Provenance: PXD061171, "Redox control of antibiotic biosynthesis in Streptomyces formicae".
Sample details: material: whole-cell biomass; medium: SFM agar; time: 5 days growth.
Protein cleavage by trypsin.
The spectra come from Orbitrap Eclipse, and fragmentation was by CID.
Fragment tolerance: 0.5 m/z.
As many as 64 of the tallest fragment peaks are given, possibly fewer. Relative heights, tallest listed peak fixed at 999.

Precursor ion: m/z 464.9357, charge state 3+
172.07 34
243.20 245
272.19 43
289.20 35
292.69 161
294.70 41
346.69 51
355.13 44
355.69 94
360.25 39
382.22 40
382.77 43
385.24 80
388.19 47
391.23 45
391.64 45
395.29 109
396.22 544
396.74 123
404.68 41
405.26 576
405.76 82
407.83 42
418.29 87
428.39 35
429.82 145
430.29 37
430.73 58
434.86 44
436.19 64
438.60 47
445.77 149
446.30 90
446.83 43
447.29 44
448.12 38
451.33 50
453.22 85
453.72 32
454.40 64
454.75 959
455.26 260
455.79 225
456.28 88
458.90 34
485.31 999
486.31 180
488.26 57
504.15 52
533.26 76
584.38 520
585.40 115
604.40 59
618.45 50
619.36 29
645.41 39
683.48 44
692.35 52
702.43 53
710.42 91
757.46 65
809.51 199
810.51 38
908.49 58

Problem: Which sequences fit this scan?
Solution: {"[TMTpro]-FGNSVVPVNR": 0.99}

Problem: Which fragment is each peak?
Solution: y4+ = 485.31, b6++ = 454.75, b5++ = 405.26, b5-H2O++ = 396.22, y5+ = 584.38, y4++ = 243.20, b5+ = 809.51, y4+ isotope = 486.31, y5++ = 292.69, b6-H2O++ = 445.77, y5+ isotope = 585.40, b4++ = 355.69, b4+ = 710.42, b6+ = 908.49, b4-H2O+ = 692.35, y3+ = 388.19, y6+ = 683.48, y2-NH3+ = 272.19, b5+ isotope = 810.51, y2+ = 289.20

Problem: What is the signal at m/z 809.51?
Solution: The ion at m/z 809.51 is b5+, corresponding to the first 5 residues (FGNSV), charge 1+.

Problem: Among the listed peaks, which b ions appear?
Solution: b4, b5 and b6.

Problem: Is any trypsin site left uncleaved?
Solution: No, none.